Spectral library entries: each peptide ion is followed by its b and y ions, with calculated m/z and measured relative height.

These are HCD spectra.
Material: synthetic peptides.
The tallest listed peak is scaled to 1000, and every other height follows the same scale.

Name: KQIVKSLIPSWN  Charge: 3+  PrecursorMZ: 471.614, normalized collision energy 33
{133.061, 1000} (y1),{257.161, 41} (b2)
{319.140, 83} (y2),{370.245, 80} (b3)
{399.266, 22} (b7^2+),{406.172, 12} (y3)
{455.808, 40} (b8^2+),{469.313, 118} (b4)
{503.225, 82} (y4),{504.334, 18} (b9^2+)
{547.850, 47} (b10^2+),{684.440, 18} (b6)
{797.524, 48} (b7),{910.608, 105} (b8)
{1094.693, 18} (b10)

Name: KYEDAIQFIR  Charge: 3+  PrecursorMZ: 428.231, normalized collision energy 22
{175.119, 71} (y1),{218.139, 30} (y3^2+)
{282.169, 74} (y4^2+),{288.203, 81} (y2)
{304.140, 6} (b5^2+),{338.711, 37} (y5^2+)
{360.682, 27} (b6^2+),{421.208, 22} (b3)
{424.711, 21} (b7^2+),{435.271, 602} (y3)
{536.235, 85} (b4),{563.330, 888} (y4)
{607.272, 1000} (b5),{676.414, 28} (y5)
{720.356, 294} (b6),{848.415, 36} (b7)

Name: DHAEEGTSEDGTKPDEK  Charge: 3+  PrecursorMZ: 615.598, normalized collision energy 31
{147.113, 150} (y1),{253.093, 1000} (b2)
{276.155, 618} (y2),{291.611, 6} (b5^2+)
{308.669, 9} (y5^2+),{320.122, 10} (b6^2+)
{324.130, 330} (b3),{359.193, 11} (y6^2+)
{370.646, 13} (b7^2+),{387.703, 195} (y7^2+)
{391.182, 23} (y3),{445.217, 135} (y8^2+)
{453.173, 174} (b4),{488.235, 453} (y4)
{509.738, 35} (y9^2+),{536.197, 8} (b10^2+)
{553.254, 105} (y10^2+),{582.215, 168} (b5)
{603.778, 37} (y11^2+),{632.289, 120} (y12^2+)
{639.237, 132} (b6),{679.279, 14} (b13^2+)
{696.810, 107} (y13^2+),{717.378, 48} (y6)
{727.805, 63} (b14^2+),{740.285, 125} (b7)
{761.331, 103} (y14^2+),{774.399, 207} (y7)
{785.319, 280} (b15^2+),{796.850, 309} (y15^2+)
{827.317, 67} (b8),{849.840, 21} (b16^2+)
{889.426, 225} (y8),{956.359, 40} (b9)
{1018.469, 76} (y9),{1071.386, 68} (b10)
{1105.501, 86} (y10),{1128.408, 28} (b11)
{1206.548, 14} (y11),{1229.455, 52} (b12)
{1263.570, 28} (y12),{1357.550, 8} (b13)
{1392.613, 17} (y13)

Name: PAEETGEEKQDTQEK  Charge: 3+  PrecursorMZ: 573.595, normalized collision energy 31
{147.113, 95} (y1),{169.097, 296} (b2)
{298.140, 93} (b3),{427.182, 90} (b4)
{438.725, 72} (y7^2+),{503.246, 173} (y8^2+)
{505.262, 175} (y4),{607.762, 124} (b11^2+)
{646.802, 240} (y11^2+),{711.323, 183} (y12^2+)
{714.294, 86} (b7),{748.347, 162} (y6)
{775.844, 667} (y13^2+),{811.363, 1000} (y14^2+)
{843.337, 89} (b8),{876.442, 75} (y7)

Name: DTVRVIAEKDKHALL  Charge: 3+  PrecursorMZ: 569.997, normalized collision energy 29
{132.102, 456} (y1),{217.082, 164} (b2)
{236.629, 37} (b4^2+),{245.186, 510} (y2)
{286.164, 78} (b5^2+),{316.223, 29} (y3)
{342.706, 34} (b6^2+),{348.706, 66} (y6^2+)
{378.224, 61} (b7^2+),{412.753, 262} (y7^2+)
{453.282, 159} (y4),{477.274, 72} (y8^2+)
{506.793, 32} (b9^2+),{512.793, 129} (y9^2+)
{571.320, 511} (b5),{581.377, 119} (y5)
{628.354, 227} (b11^2+),{684.404, 316} (b6)
{696.404, 273} (y6),{696.883, 232} (b12^2+)
{732.402, 1000} (b13^2+),{746.454, 111} (y13^2+)
{755.441, 387} (b7),{788.944, 417} (b14^2+)
{824.499, 141} (y7),{884.484, 398} (b8)
{953.541, 57} (y8),{1012.579, 32} (b9)
{1024.579, 46} (y9),{1255.700, 27} (b11)

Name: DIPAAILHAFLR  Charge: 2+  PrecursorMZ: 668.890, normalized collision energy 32
{175.119, 36} (y1),{229.118, 44} (b2)
{288.203, 16} (y2),{326.171, 22} (b3)
{378.729, 21} (y6^2+),{397.208, 15} (b4)
{435.271, 64} (y3),{468.245, 51} (b5)
{470.790, 122} (y8^2+),{506.309, 195} (y4)
{554.835, 1000} (y10^2+),{581.329, 24} (b6)
{611.377, 17} (y11^2+),{643.367, 270} (y5)
{694.413, 4} (b7),{756.452, 284} (y6)
{831.472, 4} (b8),{869.536, 141} (y7)
{902.509, 4} (b9),{940.573, 133} (y8)
{1011.610, 90} (y9),{1049.578, 3} (b10)
{1108.663, 218} (y10)

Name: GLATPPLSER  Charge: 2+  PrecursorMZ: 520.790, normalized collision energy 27
{171.113, 200} (b2),{175.119, 21} (y1)
{242.150, 210} (b3),{301.169, 29} (y5^2+)
{304.162, 3} (y2),{343.198, 226} (b4)
{349.695, 702} (y6^2+),{400.219, 83} (y7^2+)
{435.738, 3} (y8^2+),{440.250, 6} (b5)
{492.280, 1} (y9^2+),{504.278, 10} (y4)
{601.330, 167} (y5),{650.387, 2} (b7)
{698.383, 1000} (y6),{799.431, 149} (y7)
{870.468, 152} (y8)

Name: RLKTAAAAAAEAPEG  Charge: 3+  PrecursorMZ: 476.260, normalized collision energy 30
{205.082, 65} (y2),{270.192, 35} (b2)
{302.135, 1000} (y3),{321.208, 16} (b6^2+)
{356.727, 79} (b7^2+),{373.172, 42} (y4)
{392.245, 311} (b8^2+),{398.287, 16} (b3)
{427.764, 674} (b9^2+),{463.283, 501} (b10^2+)
{527.804, 911} (b11^2+),{563.322, 408} (b12^2+)
{570.372, 53} (b5),{641.409, 94} (b6)
{712.446, 93} (b7),{783.484, 149} (b8)
{854.521, 173} (b9),{925.558, 66} (b10)
{1054.600, 53} (b11)

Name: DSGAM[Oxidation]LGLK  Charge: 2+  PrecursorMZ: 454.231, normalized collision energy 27
{147.113, 139} (y1),{203.066, 332} (b2)
{260.088, 62} (b3),{260.197, 49} (y2)
{289.173, 22} (y5^2+),{317.218, 200} (y3)
{324.691, 56} (y6^2+),{331.125, 40} (b4)
{353.202, 77} (y7^2+),{396.718, 187} (y8^2+)
{430.302, 176} (y4),{478.160, 19} (b5)
{577.338, 285} (y5),{591.244, 6} (b6)
{648.266, 11} (b7),{648.375, 225} (y6)
{705.396, 1000} (y7),{761.350, 5} (b8)
{792.428, 31} (y8)

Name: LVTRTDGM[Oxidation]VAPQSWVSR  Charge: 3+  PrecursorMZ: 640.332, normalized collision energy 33
{175.119, 47} (y1),{213.160, 59} (b2)
{262.151, 22} (y2),{361.219, 27} (y3)
{372.206, 21} (b7^2+),{430.225, 154} (y7^2+)
{445.724, 131} (b8^2+),{465.743, 6} (y8^2+)
{470.309, 7} (b4),{495.258, 15} (b9^2+)
{547.299, 35} (y4),{617.306, 5} (y11^2+)
{634.331, 149} (y5),{686.383, 45} (b6)
{743.405, 103} (b7),{762.389, 82} (y6)
{829.422, 6} (b15^2+),{853.918, 42} (y15^2+)
{859.442, 1000} (y7),{890.440, 417} (b8)
{930.479, 72} (y8),{989.508, 74} (b9)
{1029.548, 19} (y9),{1060.546, 91} (b10)